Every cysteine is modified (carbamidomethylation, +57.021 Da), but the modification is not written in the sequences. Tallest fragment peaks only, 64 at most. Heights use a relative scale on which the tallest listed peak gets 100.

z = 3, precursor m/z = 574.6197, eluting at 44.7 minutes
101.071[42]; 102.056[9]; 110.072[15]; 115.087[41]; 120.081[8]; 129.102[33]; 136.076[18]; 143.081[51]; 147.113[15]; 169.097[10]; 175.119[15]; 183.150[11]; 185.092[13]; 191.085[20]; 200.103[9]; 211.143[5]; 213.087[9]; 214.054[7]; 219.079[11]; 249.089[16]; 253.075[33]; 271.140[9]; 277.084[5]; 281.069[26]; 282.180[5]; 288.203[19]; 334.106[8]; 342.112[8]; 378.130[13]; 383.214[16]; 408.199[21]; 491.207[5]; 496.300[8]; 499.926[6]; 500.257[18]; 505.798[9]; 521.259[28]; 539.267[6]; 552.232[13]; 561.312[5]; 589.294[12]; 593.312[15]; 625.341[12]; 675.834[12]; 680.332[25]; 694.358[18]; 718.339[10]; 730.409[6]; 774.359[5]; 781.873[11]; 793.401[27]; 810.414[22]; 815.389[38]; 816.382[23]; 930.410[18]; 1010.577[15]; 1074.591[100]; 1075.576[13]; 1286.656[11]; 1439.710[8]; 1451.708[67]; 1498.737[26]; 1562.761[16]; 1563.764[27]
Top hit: AAQTM[+15.9949]EPALLKEM[+15.9949]EK
Reliability: 0.99
Modifications: oxidation on M5 and oxidation on M13
Monoisotopic mass: 1720.8376 Da
Precursor mass error: -0.2 ppm
Matched intensity: 40%
Bonds covered: 7 of 14
Taxon: Drosophila melanogaster
Measured neutral mass: 1720.837 Da
Residues whose order the peaks leave open: M5-E6, P7-L10, E12-E14
Assigned peaks: 147.11 [y_1], 552.23 [y_4], 680.33 [y_5], 1074.59 [y_9], 675.83 [y_11++], 1451.71 [y_12], 143.08 [b_2], 271.14 [b_3], 129.10 [y_1-H2O], 593.31 [y_10-H2O++], 781.87 [y_13-NH3++], 115.09 [a_2], 282.18 [PAL internal], 378.13 [TM[+15.9949]E internal], 101.07 [immonium Q], 102.06 [immonium E]
Likely interfering peptide: SMDPEADDLR (2+, m/z 574.75): 175.12 [y_1], 219.08 [b_2], 288.20 [y_2], 334.11 [b_3], 589.29 [y_5], 718.34 [y_6], 815.39 [y_7], 930.41 [y_8]

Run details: The sample was obtained from Drosophila melanogaster. Proteolysis was carried out with trypsin. Instrument for these spectra: Q Exactive.